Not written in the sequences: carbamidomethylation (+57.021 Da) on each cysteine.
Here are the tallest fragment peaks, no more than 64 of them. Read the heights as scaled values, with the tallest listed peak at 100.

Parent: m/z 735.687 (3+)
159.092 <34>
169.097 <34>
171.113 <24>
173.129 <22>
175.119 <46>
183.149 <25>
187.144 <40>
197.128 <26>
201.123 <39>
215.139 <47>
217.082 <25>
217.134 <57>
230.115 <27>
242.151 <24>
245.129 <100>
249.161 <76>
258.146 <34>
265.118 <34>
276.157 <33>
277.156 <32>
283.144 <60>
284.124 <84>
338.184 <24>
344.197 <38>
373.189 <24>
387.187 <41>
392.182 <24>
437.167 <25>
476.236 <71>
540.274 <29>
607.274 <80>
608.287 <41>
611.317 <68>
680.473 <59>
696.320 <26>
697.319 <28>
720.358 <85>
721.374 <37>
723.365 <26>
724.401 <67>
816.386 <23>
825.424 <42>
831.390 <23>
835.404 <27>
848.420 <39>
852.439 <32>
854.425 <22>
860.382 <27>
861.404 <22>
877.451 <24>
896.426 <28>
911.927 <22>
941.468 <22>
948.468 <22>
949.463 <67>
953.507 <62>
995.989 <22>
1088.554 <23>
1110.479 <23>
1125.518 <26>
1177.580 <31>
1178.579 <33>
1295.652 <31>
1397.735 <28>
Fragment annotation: 249.16: a2, 258.15: y2-H2O, 276.16: y2, 277.16: b2, 284.12: int(PAD), 373.19: int(QLM), 387.19: y3-H2O, 392.18: b3, 437.17: int(DTYG), 476.24: y4, 607.27: y5, 720.36: y6, 831.39: y7-NH3, 848.42: y7, 860.38: b7, 949.46: y8, 1177.58: y10, 1178.58: y10 M+1
Call: LYDTYGFPADLTQLMAEEK, very strong, 99%
Mods: none
Backbone bonds with an ion: 10 of 18
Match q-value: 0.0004
Precursor neutral mass: 2204.039 Da
Order not fixed by the main ion series: L1-Y2, T4-F7, P8-A9, D10-L11, A16-E17, E18-K19

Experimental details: The protease used was trypsin. Fragmentation was carried out by HCD.